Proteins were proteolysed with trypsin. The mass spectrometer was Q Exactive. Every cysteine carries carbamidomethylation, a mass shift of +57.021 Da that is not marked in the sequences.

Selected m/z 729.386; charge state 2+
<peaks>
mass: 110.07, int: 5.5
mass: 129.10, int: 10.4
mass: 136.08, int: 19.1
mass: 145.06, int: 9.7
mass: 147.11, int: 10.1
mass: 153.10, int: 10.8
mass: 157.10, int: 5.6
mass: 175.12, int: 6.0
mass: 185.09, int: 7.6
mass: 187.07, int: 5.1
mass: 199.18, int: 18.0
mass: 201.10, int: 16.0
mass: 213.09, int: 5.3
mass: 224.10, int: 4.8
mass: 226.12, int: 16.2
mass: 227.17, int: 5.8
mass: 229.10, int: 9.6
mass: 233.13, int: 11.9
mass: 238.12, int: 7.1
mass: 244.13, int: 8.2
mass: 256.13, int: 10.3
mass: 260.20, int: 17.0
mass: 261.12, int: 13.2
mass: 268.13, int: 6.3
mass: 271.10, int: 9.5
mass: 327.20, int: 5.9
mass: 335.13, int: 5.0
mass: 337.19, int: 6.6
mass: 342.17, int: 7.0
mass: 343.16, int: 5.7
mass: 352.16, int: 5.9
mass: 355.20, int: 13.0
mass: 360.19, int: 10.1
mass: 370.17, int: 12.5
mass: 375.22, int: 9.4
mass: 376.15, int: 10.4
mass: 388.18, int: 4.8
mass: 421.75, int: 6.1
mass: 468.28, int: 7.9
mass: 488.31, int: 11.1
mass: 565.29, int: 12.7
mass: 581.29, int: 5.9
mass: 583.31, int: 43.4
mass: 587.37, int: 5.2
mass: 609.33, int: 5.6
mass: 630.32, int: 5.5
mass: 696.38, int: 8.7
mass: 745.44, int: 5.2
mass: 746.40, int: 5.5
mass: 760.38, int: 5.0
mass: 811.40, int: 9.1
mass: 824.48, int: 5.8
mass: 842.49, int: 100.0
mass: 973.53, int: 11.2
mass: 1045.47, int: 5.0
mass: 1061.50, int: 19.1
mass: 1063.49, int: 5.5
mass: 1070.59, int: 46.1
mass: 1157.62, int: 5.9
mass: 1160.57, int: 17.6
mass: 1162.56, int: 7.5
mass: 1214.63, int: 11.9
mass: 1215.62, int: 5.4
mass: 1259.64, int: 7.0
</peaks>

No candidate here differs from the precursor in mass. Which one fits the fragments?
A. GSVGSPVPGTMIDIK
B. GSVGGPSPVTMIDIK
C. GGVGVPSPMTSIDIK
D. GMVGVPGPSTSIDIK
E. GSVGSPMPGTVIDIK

The answer is E, GSVGSPMPGTVIDIK. Matched fragment ions of the b and y series: 11 for A, 8 for B, 4 for C, 4 for D and 15 for E.

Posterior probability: 0.99
Assignments: 129.10 -> y1-H2O, 145.06 -> b2, 147.11 -> y1, 157.10 -> int. VG, 185.09 -> int. SP, 201.10 -> int. PM-CO, 226.12 -> b3-H2O, 229.10 -> int. PM, 238.12 -> int. PGT-H2O, 244.13 -> b3, 256.13 -> int. PGT, 260.20 -> y2, 355.20 -> int. PGTV, 360.19 -> a5, 370.17 -> b5-H2O, 375.22 -> y3, 388.18 -> b5, 421.75 -> y8^2, 468.28 -> int. PGTVI, 488.31 -> y4, 583.31 -> int. PGTVID, 587.37 -> y5, 745.44 -> y7, 824.48 -> y8-H2O, 842.49 -> y8, 973.53 -> y9, 1070.59 -> y10, 1157.62 -> y11, 1214.63 -> y12